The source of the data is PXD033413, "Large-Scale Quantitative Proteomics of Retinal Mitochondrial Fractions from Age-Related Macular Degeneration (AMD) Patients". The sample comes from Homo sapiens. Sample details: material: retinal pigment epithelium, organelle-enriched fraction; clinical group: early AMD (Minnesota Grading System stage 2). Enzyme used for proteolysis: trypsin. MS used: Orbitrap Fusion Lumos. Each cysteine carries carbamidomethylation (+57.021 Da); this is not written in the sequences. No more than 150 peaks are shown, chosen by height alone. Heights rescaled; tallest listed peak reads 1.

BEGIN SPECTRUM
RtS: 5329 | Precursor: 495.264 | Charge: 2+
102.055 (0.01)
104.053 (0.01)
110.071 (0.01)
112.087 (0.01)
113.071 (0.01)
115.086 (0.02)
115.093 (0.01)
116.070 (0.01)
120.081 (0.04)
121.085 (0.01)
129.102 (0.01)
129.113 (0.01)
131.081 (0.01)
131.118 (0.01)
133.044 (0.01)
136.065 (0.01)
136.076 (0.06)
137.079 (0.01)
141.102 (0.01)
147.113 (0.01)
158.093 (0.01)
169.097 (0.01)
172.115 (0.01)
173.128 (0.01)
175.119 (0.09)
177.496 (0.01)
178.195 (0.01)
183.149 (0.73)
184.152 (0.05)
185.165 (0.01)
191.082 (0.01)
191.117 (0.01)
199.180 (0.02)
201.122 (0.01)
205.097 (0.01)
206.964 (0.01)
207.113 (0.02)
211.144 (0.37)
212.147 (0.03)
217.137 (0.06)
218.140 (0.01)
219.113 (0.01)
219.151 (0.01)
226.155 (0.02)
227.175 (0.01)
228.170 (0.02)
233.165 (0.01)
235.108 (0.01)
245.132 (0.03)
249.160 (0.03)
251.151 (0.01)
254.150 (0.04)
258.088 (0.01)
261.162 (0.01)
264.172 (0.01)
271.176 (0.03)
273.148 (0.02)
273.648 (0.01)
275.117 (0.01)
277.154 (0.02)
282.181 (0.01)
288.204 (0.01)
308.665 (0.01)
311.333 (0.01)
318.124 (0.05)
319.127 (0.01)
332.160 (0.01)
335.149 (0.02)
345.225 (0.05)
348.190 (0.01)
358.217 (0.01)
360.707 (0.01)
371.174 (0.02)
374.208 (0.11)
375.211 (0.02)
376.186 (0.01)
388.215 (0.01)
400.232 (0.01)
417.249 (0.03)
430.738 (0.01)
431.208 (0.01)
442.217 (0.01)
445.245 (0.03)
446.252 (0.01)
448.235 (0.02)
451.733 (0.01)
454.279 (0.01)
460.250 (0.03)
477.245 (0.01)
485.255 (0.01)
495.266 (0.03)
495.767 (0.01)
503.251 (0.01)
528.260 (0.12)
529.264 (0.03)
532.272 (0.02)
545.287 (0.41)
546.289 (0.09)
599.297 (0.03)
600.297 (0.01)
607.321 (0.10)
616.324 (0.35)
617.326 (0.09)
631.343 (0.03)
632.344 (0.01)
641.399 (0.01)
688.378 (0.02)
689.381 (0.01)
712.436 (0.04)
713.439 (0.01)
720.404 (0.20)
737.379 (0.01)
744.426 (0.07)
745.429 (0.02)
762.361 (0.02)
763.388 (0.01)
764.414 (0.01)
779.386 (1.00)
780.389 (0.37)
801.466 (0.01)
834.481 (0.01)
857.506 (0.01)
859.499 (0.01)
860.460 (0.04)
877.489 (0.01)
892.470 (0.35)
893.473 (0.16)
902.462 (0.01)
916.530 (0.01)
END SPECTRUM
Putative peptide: PLYAPLCR
ID confidence: high
Elemental formula: C45H72N12O11S; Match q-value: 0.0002; Protein: All-trans-retinol dehydrogenase [NAD(+)] ADH4 (ADH4, P08319)
Annotation: y6 (779.39) | a2 (183.15) | y4 (545.29) | b2 (211.14) | y6 13C (780.39) | y5 (616.32) | y7 (892.47) | y7 13C (893.47) | y4-NH3 (528.26) | b3 (374.21) | y5 13C (617.33) | y1 (175.12) | y4 13C (546.29) | imm. Y (136.08) | a2 13C (184.15) | y2-NH3 (318.12) | b4 (445.25) | p^2 (495.27) | b2 13C (212.15) | a4 (417.25) | y5-NH3 (599.30) | internal LY-CO (249.16) | y4-NH3 13C (529.26) | b3 13C (375.21) | y4^2 (273.15) | y6-NH3 (762.36) | y2 (335.15) | internal PLC (371.17) | internal LY (277.15) | internal YA-CO (207.11) | y3 (448.24) | internal APL (282.18) | internal YAP (332.16) | internal AP (169.10) | internal YA (235.11) | y3-NH3 (431.21) | y1-NH3 (158.09) | p^2 13C (495.77) | y4^2 13C (273.65) | internal AP-CO (141.10) | internal LYA (348.19) | imm. C(cam) (133.04) | b4 13C (446.25) | imm. R-NH3 (112.09) | y5^2 (308.67) | y5-NH3 13C (600.30) | imm. Y 13C (137.08) | y2-NH3 13C (319.13) | imm. R (129.11)